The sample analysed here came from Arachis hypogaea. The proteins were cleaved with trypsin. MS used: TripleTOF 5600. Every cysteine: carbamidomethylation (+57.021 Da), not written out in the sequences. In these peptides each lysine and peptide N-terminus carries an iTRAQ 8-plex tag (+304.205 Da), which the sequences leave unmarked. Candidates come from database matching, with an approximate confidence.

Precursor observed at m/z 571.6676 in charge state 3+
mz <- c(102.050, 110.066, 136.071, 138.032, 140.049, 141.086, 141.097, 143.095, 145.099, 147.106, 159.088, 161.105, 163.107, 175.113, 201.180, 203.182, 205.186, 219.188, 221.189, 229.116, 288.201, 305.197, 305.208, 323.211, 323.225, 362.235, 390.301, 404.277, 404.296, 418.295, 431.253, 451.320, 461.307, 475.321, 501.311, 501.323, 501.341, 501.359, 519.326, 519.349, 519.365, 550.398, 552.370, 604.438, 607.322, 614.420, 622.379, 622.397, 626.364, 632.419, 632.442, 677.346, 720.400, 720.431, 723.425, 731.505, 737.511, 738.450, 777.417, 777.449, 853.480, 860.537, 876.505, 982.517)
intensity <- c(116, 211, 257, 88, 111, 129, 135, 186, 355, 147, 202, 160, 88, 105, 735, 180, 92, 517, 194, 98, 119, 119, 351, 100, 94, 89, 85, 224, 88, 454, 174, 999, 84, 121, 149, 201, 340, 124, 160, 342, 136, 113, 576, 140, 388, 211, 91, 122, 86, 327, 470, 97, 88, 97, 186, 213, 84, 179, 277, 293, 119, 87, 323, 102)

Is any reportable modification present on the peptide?
No, none to report.

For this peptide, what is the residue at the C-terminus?
K (lysine).

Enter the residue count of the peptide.
Peptide length = 10 residues.

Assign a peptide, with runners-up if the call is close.
LTIVEDGETK [99%]

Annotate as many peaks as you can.
390.30 a1 | 418.30 b1 | 451.32 y1 | 501.34 b2-H2O | 519.35 b2 | 552.37 y2 | 604.44 a3 | 614.42 b3-H2O | 632.42 b3 | 720.43 y4-H2O | 731.51 b4 | 860.54 b5 | 982.52 y6

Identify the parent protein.
Bet v I/Major latex protein domain-containing protein (Ahy_B01g055598, A0A445AWT1), residues 55 to 64; number of other genes with the same peptide: 5.

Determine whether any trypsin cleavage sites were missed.
No site was missed.

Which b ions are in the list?
b1, b2, b3, b4 and b5.

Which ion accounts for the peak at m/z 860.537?
Assignment for m/z 860.537: b5, i.e. the first 5 residues (LTIVE), charge 1+.